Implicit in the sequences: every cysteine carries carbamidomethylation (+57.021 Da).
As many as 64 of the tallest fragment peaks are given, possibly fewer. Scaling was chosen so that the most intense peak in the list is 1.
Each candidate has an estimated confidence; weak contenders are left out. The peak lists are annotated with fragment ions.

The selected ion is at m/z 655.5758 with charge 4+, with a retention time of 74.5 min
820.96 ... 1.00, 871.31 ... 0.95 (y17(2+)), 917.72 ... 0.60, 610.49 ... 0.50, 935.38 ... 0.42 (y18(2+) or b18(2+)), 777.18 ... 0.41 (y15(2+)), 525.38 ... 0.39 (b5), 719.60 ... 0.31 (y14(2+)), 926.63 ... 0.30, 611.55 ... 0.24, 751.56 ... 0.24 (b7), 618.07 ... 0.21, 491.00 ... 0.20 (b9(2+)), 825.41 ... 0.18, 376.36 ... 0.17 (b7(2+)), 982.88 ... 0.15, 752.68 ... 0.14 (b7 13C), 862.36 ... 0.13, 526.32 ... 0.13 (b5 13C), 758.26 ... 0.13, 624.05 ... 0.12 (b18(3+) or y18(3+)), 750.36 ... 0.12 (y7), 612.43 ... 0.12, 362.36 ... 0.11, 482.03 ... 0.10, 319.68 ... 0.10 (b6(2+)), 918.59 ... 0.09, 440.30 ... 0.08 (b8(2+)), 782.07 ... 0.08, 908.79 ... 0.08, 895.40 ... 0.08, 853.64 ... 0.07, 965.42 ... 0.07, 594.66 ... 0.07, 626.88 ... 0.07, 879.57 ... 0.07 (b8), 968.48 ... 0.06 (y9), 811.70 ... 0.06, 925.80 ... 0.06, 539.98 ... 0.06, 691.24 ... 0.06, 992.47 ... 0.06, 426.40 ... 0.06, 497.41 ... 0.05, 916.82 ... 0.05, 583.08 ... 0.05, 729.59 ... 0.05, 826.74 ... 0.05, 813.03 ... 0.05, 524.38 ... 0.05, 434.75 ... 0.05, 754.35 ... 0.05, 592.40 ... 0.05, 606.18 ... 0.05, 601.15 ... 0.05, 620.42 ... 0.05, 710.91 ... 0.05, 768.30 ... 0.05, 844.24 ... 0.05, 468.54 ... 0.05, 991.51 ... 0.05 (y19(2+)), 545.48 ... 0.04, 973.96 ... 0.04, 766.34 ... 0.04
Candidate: ARSPIILQTSN[Deamidated]GGAHFFAGKESSNE
Estimated confidence: 0.85
Other contenders: n/a
Theoretical neutral mass: 2618.2725 Da
Precursor mass error: +0.6 ppm
Intensity explained: 41%
Protein match: Fructose-bisphosphate aldolase (fba1, P36580)
Location: 52-76
Taxon: Schizosaccharomyces pombe
Residues the ladder does not order: A1-I5, G12-F16, F17-A18, G19-E25

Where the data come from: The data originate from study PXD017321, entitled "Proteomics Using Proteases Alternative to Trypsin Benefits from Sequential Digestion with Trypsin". Source organism: Schizosaccharomyces pombe OY26. Experimental condition: strain: oy26; material: whole cell lysate; extract: in-gel digest with GluC. The protein sample was treated with Glu-C for digestion. Spectra were recorded on LTQ Orbitrap Elite using CID fragmentation. Fragment tolerance: 0.5 m/z.